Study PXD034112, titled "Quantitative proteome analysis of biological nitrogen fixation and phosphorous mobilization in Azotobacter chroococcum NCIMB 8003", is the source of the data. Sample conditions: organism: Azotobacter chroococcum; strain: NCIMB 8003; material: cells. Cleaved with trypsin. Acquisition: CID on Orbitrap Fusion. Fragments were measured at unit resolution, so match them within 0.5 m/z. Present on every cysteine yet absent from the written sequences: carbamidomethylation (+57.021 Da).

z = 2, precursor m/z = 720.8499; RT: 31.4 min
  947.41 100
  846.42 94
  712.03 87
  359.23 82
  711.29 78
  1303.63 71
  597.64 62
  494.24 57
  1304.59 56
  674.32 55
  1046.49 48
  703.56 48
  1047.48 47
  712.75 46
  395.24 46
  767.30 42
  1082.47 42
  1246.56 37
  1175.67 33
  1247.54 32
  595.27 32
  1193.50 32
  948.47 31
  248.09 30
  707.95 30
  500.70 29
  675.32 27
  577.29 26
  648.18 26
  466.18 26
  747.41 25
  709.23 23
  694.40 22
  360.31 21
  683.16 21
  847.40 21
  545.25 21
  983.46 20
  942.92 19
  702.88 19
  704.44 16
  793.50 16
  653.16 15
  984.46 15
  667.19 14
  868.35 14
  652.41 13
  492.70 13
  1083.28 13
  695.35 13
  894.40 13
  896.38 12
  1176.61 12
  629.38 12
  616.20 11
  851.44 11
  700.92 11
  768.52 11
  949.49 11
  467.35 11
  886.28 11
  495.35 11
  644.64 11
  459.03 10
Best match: HGAEVTGDEADALR
How sure: 99%
Modifications: none
Monoisotopic mass: 1439.6641 Da
Precursor neutral mass: 1439.685 Da
Matched peaks:
  947.41 100 y9
  846.42 94 y8
  712.03 87 prec-H2O++
  359.23 82 y3
  711.29 78 ?
  1303.63 71 y13
  597.64 62 ?
  494.24 57 b5
  1304.59 56 y13 iso1
  674.32 55 y6
  1046.49 48 y10
  703.56 48 ?
  1047.48 47 ?
  712.75 46 ?
  395.24 46 b4 or y7++
  767.30 42 b8
  1082.47 42 b11
  1246.56 37 y12
  1175.67 33 y11
  1247.54 32 y12 iso1
  595.27 32 b6
  1193.50 32 ?
  948.47 31 y9 iso1
  248.09 30 b3-H2O
  707.95 30 ?
  500.70 29 ?
  675.32 27 y6 iso1
  577.29 26 b6-H2O
  648.18 26 ?
  466.18 26 a5
  747.41 25 ?
  709.23 23 ?
  694.40 22 ?
  360.31 21 y3 iso1
  683.16 21 ?
  847.40 21 y8 iso1
  545.25 21 y5
  983.46 20 ?
  942.92 19 ?
  702.88 19 ?
  704.44 16 ?
  793.50 16 ?
  653.16 15 ?
  984.46 15 ?
  667.19 14 ?
  868.35 14 a9
  652.41 13 y13++ or b7
  492.70 13 ?
  1083.28 13 b11 iso1
  695.35 13 ?
  894.40 13 ?
  896.38 12 b9
  1176.61 12 y11 iso1
  629.38 12 ?
  616.20 11 ?
  851.44 11 ?
  700.92 11 ?
  768.52 11 ?
  949.49 11 ?
  467.35 11 ?
  886.28 11 ?
  495.35 11 b5 iso1
  644.64 11 ?
  459.03 10 ?